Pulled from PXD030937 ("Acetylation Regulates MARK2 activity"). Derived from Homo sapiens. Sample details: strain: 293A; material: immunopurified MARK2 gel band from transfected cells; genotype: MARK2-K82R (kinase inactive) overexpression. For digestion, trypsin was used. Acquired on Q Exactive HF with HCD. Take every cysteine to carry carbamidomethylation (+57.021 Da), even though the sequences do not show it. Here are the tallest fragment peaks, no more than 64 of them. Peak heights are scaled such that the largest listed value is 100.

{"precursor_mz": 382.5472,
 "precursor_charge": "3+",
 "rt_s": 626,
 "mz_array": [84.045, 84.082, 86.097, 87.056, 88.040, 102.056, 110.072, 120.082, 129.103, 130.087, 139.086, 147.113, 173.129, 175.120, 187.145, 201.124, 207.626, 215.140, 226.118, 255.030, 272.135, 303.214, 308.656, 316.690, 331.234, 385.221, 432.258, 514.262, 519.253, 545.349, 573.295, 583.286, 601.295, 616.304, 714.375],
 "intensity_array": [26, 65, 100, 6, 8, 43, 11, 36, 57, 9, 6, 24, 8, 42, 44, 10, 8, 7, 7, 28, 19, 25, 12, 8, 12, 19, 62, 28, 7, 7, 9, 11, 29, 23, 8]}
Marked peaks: 84.045 -> immonium E-H2O, 84.082 -> immonium K-NH3, 86.097 -> immonium L/I, 88.040 -> a1+, 102.056 -> immonium E, 173.129 -> SL-CO internal, 175.120 -> y1+, 201.124 -> SL internal, 207.626 -> y3-H2O++, 272.135 -> b2+, 303.214 -> y2+, 316.690 -> y5++, 385.221 -> b3+, 432.258 -> y3+, 514.262 -> b4+, 545.349 -> y4+, 583.286 -> b5-H2O+, 601.295 -> b5+, 714.375 -> b6+
Rank 1: DRIESLEKR, 99%
Elemental formula: C47H84N16O17
Calculated monoisotopic mass: 1144.6200 Da
Intensity explained: 64%
From protein: Cell division cycle 5-like protein (CDC5L, Q99459)
Species: Homo sapiens
Residues the ladder does not order: D1-R2